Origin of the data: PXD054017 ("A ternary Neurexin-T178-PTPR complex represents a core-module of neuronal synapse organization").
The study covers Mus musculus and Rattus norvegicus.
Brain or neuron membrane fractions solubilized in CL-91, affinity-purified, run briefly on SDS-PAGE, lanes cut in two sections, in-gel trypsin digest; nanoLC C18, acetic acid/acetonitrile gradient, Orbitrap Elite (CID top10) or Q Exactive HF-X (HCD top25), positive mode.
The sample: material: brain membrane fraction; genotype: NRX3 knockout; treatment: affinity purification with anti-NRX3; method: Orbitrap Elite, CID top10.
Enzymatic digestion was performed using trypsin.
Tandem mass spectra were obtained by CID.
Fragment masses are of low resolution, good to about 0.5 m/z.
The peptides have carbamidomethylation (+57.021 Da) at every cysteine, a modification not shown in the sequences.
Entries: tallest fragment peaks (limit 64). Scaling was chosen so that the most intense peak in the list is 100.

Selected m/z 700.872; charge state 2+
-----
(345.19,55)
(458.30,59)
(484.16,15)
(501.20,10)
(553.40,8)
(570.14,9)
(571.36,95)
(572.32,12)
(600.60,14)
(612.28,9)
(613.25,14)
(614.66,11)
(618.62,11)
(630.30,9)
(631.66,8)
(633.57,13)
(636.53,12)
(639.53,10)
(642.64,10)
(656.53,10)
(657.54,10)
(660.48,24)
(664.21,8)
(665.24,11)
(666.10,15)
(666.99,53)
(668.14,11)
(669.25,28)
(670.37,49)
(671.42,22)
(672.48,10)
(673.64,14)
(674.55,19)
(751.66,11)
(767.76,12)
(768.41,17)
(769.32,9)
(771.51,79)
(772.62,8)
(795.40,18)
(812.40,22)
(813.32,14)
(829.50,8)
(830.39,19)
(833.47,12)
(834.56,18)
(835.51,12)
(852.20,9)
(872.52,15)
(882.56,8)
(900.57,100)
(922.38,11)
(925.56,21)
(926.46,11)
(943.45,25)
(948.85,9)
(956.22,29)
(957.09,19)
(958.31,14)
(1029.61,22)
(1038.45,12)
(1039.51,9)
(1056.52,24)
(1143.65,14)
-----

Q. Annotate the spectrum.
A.
900.57	y8
571.36	y5
771.51	y7
458.30	y4
345.19	y3
670.37	y6
943.45	b9
1056.52	b10
671.42	y6 isotope
812.40	b8-H2O
1029.61	y9
830.39	b8
484.16	b5-NH3
1143.65	y10
613.25	b6-NH3
1038.45	b10-H2O
572.32	y5 isotope
501.20	b5
630.30	b6
612.28	b6-H2O
772.62	y7 isotope
882.56	y8-H2O
553.40	y5-H2O

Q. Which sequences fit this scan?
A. AGENEETVIIGLR
Chance of being right: 99%

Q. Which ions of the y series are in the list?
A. y3, y4, y5, y6, y7, y8, y9 and y10.

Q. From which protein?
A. Metal transporter CNNM2 (Cnnm2, Q3TWN3, Mus musculus), residues 66 to 78; the same sequence is also encoded elsewhere (other genes: 1).